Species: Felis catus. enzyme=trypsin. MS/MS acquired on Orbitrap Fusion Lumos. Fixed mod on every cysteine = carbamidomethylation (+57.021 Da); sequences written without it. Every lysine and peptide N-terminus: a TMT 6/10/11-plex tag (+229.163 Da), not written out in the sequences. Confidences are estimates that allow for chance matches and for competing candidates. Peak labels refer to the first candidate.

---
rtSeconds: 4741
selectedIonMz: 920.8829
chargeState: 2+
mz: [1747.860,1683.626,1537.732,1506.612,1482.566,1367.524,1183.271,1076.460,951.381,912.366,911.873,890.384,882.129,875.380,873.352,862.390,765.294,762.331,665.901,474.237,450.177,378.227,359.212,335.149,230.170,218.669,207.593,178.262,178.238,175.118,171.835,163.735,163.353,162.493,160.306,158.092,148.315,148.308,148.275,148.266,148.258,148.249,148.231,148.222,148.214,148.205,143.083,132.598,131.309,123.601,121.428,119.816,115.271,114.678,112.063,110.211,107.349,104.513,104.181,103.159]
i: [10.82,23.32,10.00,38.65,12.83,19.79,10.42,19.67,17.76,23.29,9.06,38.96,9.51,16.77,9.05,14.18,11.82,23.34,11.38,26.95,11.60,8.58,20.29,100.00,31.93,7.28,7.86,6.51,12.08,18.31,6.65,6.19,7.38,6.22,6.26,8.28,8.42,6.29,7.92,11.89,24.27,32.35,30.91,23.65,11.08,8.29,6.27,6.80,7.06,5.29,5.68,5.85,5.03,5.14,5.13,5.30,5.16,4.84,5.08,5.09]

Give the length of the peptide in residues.
11 amino acid residues.

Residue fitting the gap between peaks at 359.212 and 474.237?
Here the gap is 115.025, a match for aspartate (D) with its residue mass of 115.027.

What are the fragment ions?
158.09 y1-NH3 | 175.12 y1 | 230.17 whole tag | 335.15 y2 | 359.21 b1 | 450.18 y3 | 474.24 b2 | 762.33 b4 | 765.29 y5 | 862.39 a5 | 873.35 b5-NH3 | 890.38 b5 | 911.87 precursor-H2O^2+ | 912.37 precursor-NH3^2+ | 951.38 y6 | 1076.46 b6 | 1367.52 y9 | 1482.57 y10 | 1506.61 b9

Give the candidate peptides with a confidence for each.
{"EDCQQWWEDCR": "confident, 99%"}

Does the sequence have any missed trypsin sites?
No site was missed.